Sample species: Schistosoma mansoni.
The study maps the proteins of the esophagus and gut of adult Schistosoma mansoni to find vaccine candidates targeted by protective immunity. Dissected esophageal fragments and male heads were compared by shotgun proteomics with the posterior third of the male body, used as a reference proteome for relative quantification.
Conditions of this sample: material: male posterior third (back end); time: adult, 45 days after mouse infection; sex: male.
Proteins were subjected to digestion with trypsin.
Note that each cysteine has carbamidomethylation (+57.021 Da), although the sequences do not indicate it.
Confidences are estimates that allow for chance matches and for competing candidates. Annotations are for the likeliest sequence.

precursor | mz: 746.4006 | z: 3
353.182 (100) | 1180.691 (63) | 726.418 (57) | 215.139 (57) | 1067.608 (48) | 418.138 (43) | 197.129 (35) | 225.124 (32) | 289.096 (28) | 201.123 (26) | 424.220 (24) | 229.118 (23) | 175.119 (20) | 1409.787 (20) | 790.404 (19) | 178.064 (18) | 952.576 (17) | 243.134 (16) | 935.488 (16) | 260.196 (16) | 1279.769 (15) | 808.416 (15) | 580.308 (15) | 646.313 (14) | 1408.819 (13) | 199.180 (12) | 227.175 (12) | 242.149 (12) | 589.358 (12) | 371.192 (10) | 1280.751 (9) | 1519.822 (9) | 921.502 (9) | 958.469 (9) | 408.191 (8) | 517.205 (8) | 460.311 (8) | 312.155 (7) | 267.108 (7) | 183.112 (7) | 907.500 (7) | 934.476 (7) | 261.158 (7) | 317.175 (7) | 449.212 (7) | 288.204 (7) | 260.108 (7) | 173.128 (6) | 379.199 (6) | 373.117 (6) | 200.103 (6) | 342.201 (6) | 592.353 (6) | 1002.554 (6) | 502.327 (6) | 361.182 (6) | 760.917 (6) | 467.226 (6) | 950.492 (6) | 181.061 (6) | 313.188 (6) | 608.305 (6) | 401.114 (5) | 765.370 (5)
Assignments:
ion	m/z
y(2)	260.196
y(4)	460.311
y(5)	589.358
y(6)	726.418
y(8)	952.576
y(9)	1067.608
y(10)	1180.691
y(11)	1279.769
y(12)	1408.819
b(2)	243.134
b(3)	371.192
y(13)-NH3	1519.822
b(2)-H2O	225.124
b(3)-H2O	353.182
b(4)-H2O	424.220
a(2)	215.139
int. SL-CO	173.128
int. SL-H2O	183.112
int. LL-CO	199.180
int. QA	200.103
int. SL	201.123
int. LL	227.175
int. EV	229.118
int. LQ	242.149
int. VC	260.108
int. HE	267.108
int. CQ	289.096
int. LQA	313.188
int. EVL	342.201
int. CQE	418.138
int. LHES	467.226
int. VCQE	517.205
Peptide matches: {"ELQAVCQEVLDLLHESLLK": "99%"}
Elemental formula: C98H165N25O32S
Share of listed intensity explained: 69%
Bond coverage: 11 of 18
Protein: 14-3-3 protein, putative (G4LWW0)
Taxon: Schistosoma mansoni
Observed mass: 2236.180 Da
Order not fixed by the main ion series: E1-L2, A4-Q7, S16-L17, L18-K19